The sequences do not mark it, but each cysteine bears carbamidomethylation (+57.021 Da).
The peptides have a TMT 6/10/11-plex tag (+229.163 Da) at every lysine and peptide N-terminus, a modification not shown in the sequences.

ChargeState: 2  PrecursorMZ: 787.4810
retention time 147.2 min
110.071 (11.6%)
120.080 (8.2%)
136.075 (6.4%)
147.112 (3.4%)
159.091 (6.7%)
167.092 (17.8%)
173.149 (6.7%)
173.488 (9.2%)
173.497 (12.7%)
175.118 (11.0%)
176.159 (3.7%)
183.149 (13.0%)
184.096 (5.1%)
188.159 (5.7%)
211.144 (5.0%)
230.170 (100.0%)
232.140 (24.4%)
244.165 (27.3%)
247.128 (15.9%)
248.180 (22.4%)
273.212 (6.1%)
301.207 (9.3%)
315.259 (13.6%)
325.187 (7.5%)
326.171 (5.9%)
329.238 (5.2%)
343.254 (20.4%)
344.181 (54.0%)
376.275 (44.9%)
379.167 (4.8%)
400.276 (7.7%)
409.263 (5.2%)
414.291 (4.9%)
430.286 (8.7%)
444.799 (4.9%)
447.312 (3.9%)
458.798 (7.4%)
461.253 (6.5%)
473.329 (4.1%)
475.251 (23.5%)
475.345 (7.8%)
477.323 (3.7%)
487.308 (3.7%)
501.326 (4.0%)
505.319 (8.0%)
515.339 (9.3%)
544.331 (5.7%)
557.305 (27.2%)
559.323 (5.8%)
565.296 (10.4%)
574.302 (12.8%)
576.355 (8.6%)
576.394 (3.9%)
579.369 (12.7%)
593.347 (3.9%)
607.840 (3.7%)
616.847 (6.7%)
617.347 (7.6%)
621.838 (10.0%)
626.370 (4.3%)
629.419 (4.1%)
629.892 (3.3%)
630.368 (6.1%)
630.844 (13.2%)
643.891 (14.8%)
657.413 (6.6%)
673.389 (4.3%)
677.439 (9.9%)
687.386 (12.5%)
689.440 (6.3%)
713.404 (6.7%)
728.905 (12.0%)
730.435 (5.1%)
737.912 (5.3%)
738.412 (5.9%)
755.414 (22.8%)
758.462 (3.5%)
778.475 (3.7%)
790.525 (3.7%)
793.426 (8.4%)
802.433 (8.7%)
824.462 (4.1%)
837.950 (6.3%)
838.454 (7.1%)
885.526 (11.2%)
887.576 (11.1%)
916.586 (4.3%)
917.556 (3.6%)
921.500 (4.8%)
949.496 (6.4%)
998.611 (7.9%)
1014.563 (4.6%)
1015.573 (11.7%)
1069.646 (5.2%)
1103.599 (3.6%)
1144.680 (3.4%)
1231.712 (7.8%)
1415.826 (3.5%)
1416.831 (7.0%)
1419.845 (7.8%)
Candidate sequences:
  ISGGLEVLAEK: 99%
Mods: only the fixed ones
Chemical formula: C65[13C]8H126N14[15N]2O21
Matched intensity: 27%
Bonds covered: 9 of 10
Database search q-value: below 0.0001
Order taken from the database: E6-V7
Fragment matches: [(230.170, "intact tag"), (315.259, "a1"), (343.254, "b1"), (376.275, "y1"), (430.286, "b2"), (487.308, "b3"), (505.319, "y2"), (544.331, "b4"), (576.355, "y3"), (607.840, "y10-NH3++"), (629.419, "a5"), (657.413, "b5"), (689.440, "y4"), (778.475, "p-H2O++"), (885.526, "b7"), (917.556, "y6"), (998.611, "b8"), (1069.646, "b9"), (1144.680, "y9"), (1231.712, "y10")]
Another precursor seems to contribute: TKEVLQEWPLTTVK (3+, m/z 787.14): y2 475.345, y3 576.394, y4 677.439, y5 790.525, y6 887.576, b4 916.586

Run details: Sample from Sus scrofa domesticus. Conditions of this sample: strain: Large White; material: myocardial tissue. Peptides were produced with trypsin as the protease. Spectra were recorded on Orbitrap Fusion using HCD fragmentation.